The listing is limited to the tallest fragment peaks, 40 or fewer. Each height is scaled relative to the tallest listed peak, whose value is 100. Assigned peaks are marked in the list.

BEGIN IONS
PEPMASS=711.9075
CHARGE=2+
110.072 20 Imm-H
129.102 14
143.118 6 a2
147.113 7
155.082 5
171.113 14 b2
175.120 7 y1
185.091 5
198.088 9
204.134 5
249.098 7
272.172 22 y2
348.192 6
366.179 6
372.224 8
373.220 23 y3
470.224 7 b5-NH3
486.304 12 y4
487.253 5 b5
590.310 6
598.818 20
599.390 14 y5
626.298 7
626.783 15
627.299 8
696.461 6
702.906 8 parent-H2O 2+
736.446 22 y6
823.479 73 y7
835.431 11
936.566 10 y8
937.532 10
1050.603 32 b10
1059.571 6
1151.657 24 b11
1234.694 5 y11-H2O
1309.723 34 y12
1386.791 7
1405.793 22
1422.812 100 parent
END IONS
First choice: IGTTNISHLLTPR (confidence 0.99)
Chemical formula: C62H107N19O19
Calculated mass: 1421.7991 Da
Precursor mass error: +1.0 ppm
Matched intensity: 70%
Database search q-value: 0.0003
Taxon: Nematostella vectensis

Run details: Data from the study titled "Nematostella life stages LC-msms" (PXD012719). Origin (species): Nematostella vectensis. Proteolytic enzyme: trypsin. For these measurements the instrument was Q Exactive. Multiply charged fragments may be listed at their singly charged m/z, since the data were charge-deconvoluted.